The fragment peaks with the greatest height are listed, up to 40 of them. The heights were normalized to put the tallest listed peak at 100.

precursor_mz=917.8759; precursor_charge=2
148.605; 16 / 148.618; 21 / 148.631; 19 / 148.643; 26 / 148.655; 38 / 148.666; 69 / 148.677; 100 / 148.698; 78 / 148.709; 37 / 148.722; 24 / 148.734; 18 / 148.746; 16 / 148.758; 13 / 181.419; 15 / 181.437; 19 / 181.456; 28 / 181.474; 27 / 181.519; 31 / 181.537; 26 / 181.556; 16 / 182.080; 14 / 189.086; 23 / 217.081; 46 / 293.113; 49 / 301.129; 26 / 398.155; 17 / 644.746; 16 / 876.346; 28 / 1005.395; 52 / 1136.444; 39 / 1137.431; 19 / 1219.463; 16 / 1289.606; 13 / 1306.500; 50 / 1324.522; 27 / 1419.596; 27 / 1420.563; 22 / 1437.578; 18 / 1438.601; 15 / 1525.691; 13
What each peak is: b_9 1005.395, b_12-H2O 1306.500, y_2-H2O 293.113, b_10 1136.444, b_8 876.346, b_13-H2O 1419.596, b_12 1324.522, b_2 301.129, b_13-NH3 1420.563, b_13 1437.578, y_3 398.155, b_11-H2O 1219.463, y_1 182.080
Call: YHTSQSGDEMTSLSEY
Match confidence: 90%
Modified residues: none; Chemical formula: C76H111N19O32S; Share of listed intensity explained: 33%; Cleavages seen: 7 of 15; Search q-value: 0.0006; Species: Homo sapiens; Measured neutral mass: 1833.737 Da; Cleavage: one end was not made by the enzyme; Residues whose order the peaks leave open: Y1-H2, T3-D8, T11-S12, S14-E15

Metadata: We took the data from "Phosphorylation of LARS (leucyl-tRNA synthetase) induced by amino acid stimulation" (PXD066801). Taxonomy: Homo sapiens. Sample details: strain: HEK293T; material: cells; genotype: overexpression of FLAG-tagged LARS; extract: anti-FLAG affinity purification, in-gel digest of LARS band. Proteins were subjected to digestion with trypsin. Instrument = Orbitrap Eclipse.